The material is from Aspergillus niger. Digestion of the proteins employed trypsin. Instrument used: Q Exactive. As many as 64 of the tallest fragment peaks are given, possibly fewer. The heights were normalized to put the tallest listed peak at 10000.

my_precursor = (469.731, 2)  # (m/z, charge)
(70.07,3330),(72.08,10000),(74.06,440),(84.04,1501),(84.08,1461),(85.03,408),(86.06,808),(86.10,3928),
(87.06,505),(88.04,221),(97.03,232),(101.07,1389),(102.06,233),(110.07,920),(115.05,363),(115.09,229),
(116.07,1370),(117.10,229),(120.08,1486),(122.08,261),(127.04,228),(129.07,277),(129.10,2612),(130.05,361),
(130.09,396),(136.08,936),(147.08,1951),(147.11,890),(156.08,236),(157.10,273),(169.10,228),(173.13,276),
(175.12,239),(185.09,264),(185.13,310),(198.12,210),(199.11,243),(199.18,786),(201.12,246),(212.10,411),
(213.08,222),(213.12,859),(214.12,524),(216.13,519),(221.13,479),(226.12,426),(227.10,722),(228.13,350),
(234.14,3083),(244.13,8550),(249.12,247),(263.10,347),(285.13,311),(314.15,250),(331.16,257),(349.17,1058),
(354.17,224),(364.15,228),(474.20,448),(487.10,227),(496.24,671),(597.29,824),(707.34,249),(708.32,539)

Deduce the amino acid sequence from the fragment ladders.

The precursor ion (m/z 469.731, charge 2+) has a neutral mass of 937.447 Da.

y ions read from the C-terminal end; the starting point is water plus a proton (19.018):
y1 147.11: +128.09 = K
y2 234.14: +87.03 = S
y3 349.17: +115.03 = D
y4 496.24: +147.07 = F
y5 597.29: +101.05 = T
What remains between the final y ion and the whole peptide (MH+)? 341.16 = an unassigned stretch

b fragments, read from the N-terminus, starting with one proton (1.007):
b? 115.05: +114.04 = possibly N, or G + G
b? 214.12: +99.07 = V

Between the cleavages of b 214.12 and y 597.29, by the precursor mass: 128.05 = Q

From these steps alone: [gap 114.04]VQTFDSK.

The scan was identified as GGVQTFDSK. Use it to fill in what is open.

Gap 114.04 -> GG (114.043)
The whole peptide comes to 937.451 Da, against 937.447 measured.

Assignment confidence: 99%
Marked peaks:
* 72.08 = immonium V
* 74.06 = immonium T
* 84.04 = immonium Q-NH3
* 84.08 = immonium K-NH3
* 87.06 = a2
* 88.04 = immonium D
* 101.07 = immonium Q
* 115.05 = b2
* 120.08 = immonium F
* 129.10 = y1-H2O
* 130.09 = y1-NH3
* 147.11 = y1
* 214.12 = b3
* 216.13 = y2-H2O
* 234.14 = y2
* 331.16 = y3-H2O
* 349.17 = y3
* 354.17 = y6-H2O 2+
* 364.15 = int. TFD
* 496.24 = y4
* 597.29 = y5
* 707.34 = y6-H2O
* 708.32 = y6-NH3